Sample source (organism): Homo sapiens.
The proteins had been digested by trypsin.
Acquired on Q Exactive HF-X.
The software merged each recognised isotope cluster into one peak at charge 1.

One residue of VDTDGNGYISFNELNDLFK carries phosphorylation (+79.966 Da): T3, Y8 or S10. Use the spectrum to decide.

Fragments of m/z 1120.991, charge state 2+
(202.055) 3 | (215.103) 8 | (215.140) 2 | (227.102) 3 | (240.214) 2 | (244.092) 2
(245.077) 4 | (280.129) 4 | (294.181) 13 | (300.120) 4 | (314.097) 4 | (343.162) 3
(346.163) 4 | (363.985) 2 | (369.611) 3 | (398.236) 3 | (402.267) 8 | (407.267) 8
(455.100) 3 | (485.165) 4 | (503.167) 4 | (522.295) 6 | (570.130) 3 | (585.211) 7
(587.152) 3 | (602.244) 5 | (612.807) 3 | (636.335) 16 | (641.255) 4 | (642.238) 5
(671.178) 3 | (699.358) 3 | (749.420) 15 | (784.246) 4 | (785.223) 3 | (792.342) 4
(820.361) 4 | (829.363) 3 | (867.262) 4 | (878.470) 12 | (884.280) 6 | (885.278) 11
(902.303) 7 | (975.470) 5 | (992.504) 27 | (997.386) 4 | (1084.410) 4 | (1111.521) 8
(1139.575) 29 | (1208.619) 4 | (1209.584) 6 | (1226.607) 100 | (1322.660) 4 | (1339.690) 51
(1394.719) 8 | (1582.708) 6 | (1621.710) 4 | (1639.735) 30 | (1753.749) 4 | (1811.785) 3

A fit to b8 at 902.303, y10 at 1226.607 and y11 at 1339.690 is obtained with Y8 and not with S10. What is seen for b6 at 602.244, y12 at 1582.708 and y13 at 1639.735 fits Y8 and does not fit T3. Y8 is the site: VDTDGNGY[+79.9663]ISFNELNDLFK.

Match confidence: confident
Fragment annotation:
  1226.607 y10
  1339.690 y11
  1639.735 y13
  1139.575 y9
  992.504 y8
  636.335 y5
  749.420 y6
  294.181 y2
  878.470 y7
  885.278 b8-17
  215.103 b2
  407.267 y3
  585.211 b6-17
  902.303 b8
  884.280 b8-18
  522.295 y4
  1582.708 y12
  1209.584 y10-17
  642.238 b7-17
  602.244 b6
  975.470 y8-17
  820.361 y13^2+
  641.255 b7-18
  1084.410 b10-18
  1322.660 y11-17
  1208.619 y10-18
  997.386 b9-18
  1621.710 y13-18
  343.162 LND internal
  244.092 NE internal